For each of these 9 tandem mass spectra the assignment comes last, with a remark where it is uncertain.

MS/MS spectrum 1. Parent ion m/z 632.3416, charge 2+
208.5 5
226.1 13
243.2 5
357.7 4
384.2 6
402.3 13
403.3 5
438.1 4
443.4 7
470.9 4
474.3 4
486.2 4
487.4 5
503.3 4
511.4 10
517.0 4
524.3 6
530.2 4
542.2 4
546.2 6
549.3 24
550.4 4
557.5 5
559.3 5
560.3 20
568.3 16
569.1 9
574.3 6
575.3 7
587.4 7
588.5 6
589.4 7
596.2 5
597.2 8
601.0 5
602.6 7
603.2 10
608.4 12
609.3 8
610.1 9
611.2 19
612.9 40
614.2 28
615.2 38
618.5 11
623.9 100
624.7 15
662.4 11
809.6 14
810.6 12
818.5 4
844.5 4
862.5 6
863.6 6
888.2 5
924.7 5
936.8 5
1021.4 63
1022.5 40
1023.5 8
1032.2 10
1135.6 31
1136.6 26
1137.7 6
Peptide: KNPDFIFPASK
Confidence in the match: firm, 99%
Marked peaks: 226.1 = b2-NH3, 243.2 = b2, 384.2 = y4-H2O, 402.3 = y4, 403.3 = y4 13C, 511.4 = y9++, 549.3 = y5, 550.4 = y5 13C, 568.3 = y10++, 574.3 = a5, 662.4 = y6, 809.6 = y7, 844.5 = b7-H2O, 862.5 = b7, 1021.4 = y9, 1022.5 = y9 13C, 1135.6 = y10, 1136.6 = y10 13C

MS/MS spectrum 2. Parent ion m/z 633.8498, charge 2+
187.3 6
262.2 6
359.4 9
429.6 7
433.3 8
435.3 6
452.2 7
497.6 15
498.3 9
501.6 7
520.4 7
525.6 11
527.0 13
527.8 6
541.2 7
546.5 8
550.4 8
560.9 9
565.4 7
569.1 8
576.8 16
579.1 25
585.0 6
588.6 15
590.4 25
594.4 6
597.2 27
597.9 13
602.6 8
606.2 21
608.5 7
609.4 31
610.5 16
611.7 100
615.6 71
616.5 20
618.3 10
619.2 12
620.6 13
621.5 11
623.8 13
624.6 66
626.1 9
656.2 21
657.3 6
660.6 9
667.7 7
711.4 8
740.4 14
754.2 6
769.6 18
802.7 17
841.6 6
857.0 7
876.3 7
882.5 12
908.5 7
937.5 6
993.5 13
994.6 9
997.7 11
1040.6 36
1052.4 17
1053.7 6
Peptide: TIGLLLC[Carbamidomethyl]HPDK
Confidence in the match: firm, 99%
Marked peaks: 187.3 = a2, 262.2 = y2, 359.4 = y3, 498.3 = b5, 527.0 = y9++, 560.9 = b10++, 611.7 = b6, 624.6 = prec-H2O++, 656.2 = y5, 657.3 = y5 13C, 769.6 = y6, 882.5 = y7, 908.5 = b8, 1052.4 = y9

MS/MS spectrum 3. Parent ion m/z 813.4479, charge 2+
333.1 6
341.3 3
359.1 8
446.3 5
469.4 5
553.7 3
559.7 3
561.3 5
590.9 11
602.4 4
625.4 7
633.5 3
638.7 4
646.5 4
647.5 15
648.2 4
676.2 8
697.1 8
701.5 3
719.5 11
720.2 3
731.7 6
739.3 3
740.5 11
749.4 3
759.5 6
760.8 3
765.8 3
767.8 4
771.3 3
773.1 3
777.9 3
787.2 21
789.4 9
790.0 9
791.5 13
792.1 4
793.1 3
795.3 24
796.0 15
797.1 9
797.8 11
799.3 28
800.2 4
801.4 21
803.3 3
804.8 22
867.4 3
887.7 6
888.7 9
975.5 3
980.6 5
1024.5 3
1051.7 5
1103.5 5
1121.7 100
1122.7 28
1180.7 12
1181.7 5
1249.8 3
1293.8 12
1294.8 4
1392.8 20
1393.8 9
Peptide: STSTKPHQIAEIVSK
Confidence in the match: firm, 99%
Marked peaks: 333.1 = y3, 359.1 = b4-H2O, 446.3 = y4, 590.9 = b11++, 602.4 = b6, 625.4 = y11++, 646.5 = y6, 647.5 = b12++, 719.5 = y13++, 739.3 = b7, 740.5 = b14++, 759.5 = y7, 804.8 = prec-H2O++, 867.4 = b8, 887.7 = y8, 980.6 = b9, 1024.5 = y9, 1051.7 = b10, 1121.7 = y10, 1122.7 = y10 13C, 1180.7 = b11, 1181.7 = b11 13C, 1249.8 = y11, 1293.8 = b12, 1294.8 = b12 13C, 1392.8 = b13, 1393.8 = b13 13C

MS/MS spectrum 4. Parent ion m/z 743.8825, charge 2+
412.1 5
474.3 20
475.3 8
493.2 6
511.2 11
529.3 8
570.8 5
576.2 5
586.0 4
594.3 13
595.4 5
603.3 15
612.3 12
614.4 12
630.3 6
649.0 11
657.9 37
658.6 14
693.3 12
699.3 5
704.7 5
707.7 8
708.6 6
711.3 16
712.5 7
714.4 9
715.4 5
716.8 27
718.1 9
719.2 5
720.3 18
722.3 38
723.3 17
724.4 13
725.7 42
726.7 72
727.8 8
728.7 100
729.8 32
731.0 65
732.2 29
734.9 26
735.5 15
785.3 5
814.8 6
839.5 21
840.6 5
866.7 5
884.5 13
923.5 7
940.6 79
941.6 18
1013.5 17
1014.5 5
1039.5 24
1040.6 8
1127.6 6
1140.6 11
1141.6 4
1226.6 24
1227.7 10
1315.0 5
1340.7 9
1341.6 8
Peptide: TASSTVTVHENVNK
Confidence in the match: firm, 99%
Marked peaks: 474.3 = y4, 475.3 = y4 13C, 529.3 = b6-H2O, 570.8 = y10++, 603.3 = y5, 614.4 = y11++, 630.3 = b7-H2O, 649.0 = y12-H2O++, 657.9 = y12++, 734.9 = prec-H2O++, 839.5 = y7, 840.6 = y7 13C, 884.5 = b9, 923.5 = y8-NH3, 940.6 = y8, 941.6 = y8 13C, 1013.5 = b10, 1014.5 = b10 13C, 1039.5 = y9, 1040.6 = y9 13C, 1127.6 = b11, 1140.6 = y10, 1141.6 = y10 13C, 1226.6 = b12, 1227.7 = y11, 1340.7 = b13, 1341.6 = b13 13C

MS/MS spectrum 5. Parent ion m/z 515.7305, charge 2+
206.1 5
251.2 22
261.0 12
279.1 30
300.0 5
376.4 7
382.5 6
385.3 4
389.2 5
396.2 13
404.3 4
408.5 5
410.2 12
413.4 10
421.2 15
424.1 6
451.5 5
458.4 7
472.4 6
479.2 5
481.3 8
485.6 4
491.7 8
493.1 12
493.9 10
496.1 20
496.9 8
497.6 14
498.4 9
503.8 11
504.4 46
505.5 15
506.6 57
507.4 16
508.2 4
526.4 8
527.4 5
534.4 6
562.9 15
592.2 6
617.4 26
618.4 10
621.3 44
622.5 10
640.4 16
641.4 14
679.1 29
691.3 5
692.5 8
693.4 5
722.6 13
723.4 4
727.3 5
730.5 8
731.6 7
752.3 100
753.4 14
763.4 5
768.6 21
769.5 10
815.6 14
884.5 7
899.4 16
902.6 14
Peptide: MFMSIC[Carbamidomethyl]NK
Confidence in the match: firm, 99%
Marked peaks: 279.1 = b2, 404.3 = y3-NH3, 410.2 = b3, 421.2 = y3, 479.2 = b4-H2O, 506.6 = prec-H2O++, 534.4 = y4, 592.2 = b5-H2O, 621.3 = y5, 752.3 = y6, 753.4 = y6 13C, 884.5 = b7, 899.4 = y7

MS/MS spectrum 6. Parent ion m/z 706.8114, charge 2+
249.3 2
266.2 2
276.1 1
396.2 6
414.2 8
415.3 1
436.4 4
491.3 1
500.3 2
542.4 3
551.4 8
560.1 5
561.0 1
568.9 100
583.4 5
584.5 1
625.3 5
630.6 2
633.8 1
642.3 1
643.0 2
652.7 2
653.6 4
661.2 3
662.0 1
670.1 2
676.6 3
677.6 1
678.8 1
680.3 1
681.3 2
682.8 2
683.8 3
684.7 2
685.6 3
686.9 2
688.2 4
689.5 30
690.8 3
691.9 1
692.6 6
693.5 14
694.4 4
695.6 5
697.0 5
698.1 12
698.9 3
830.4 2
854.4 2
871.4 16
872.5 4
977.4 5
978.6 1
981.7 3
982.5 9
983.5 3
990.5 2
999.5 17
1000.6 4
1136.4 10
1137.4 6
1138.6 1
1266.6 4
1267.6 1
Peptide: YIHQC[Carbamidomethyl]QFC[Carbamidomethyl]EK
Confidence in the match: firm, 99%
Marked peaks: 396.2 = b3-H2O, 414.2 = b3, 415.3 = b3 13C, 500.3 = y7++, 542.4 = b4, 568.9 = y8++, 583.4 = y4, 584.5 = y4 13C, 693.5 = y5-H2O, 698.1 = prec-H2O++, 830.4 = b6, 871.4 = y6, 872.5 = y6 13C, 977.4 = b7, 978.6 = b7 13C, 982.5 = y7-NH3, 983.5 = y7-NH3 13C, 999.5 = y7, 1000.6 = y7 13C, 1136.4 = y8, 1266.6 = b9, 1267.6 = b9 13C

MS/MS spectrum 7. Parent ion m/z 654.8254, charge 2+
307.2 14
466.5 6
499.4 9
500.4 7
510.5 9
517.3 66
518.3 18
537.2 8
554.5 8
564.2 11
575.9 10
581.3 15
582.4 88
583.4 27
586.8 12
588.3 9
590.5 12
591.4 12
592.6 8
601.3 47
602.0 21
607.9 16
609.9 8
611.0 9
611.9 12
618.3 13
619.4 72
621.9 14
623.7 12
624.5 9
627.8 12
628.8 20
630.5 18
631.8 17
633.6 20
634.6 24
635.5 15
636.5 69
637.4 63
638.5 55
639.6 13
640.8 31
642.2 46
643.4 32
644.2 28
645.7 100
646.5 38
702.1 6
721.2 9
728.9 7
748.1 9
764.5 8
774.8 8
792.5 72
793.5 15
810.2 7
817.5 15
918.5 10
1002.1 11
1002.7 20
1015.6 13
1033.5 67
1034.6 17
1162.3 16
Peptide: FKDTYHPIC[Carbamidomethyl]K
Confidence in the match: firm, 99%
Marked peaks: 307.2 = y2, 517.3 = y4, 518.3 = y4 13C, 645.7 = prec-H2O++, 792.5 = b6, 793.5 = b6 13C, 817.5 = y6, 918.5 = y7, 1002.7 = b8, 1015.6 = y8-H2O, 1033.5 = y8, 1034.6 = y8 13C

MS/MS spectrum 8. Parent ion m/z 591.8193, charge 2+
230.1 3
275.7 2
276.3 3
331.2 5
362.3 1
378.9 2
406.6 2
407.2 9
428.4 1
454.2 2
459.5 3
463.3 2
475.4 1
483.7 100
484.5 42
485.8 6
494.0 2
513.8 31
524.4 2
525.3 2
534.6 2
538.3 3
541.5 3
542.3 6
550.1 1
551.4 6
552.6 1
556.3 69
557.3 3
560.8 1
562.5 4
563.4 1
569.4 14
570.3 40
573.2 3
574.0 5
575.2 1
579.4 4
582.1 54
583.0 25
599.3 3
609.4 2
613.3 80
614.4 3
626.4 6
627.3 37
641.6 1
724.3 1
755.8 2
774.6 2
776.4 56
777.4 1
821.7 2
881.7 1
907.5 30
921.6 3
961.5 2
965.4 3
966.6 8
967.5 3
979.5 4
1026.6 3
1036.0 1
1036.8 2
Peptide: no reliable match

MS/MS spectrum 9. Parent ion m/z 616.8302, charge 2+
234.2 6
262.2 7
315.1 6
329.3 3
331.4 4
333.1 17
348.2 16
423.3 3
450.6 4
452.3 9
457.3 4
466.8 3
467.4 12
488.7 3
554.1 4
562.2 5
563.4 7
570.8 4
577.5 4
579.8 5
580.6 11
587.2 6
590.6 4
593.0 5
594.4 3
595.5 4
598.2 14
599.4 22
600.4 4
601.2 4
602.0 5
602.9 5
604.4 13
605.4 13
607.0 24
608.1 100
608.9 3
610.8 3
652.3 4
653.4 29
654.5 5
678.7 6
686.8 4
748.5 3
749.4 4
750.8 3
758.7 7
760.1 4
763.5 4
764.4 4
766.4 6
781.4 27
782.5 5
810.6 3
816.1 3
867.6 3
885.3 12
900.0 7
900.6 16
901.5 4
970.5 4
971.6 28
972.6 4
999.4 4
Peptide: HLLSKMASSMK
Confidence in the match: speculative, 35%
Marked peaks: 348.2 = y3-NH3, 423.3 = a4, 452.3 = y4, 608.1 = prec-H2O++, 763.5 = b7-H2O, 781.4 = b7

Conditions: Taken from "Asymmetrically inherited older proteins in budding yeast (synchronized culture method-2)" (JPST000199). This one is from Saccharomyces cerevisiae. The study seeks yeast proteins whose older copies are preferentially retained by mother cells at division, which may contribute to replicative aging. Virgin G1 cells were grown through one synchronized cycle while newly synthesized proteins were labelled with stable-isotope amino acids; mother and daughter cells were then separated and their proteomes analysed in three datasets, each fractionated. Cleavage enzyme: trypsin. Tandem mass spectra were obtained on LTQ Orbitrap. The fragment scans are low resolution (about ±0.5 m/z).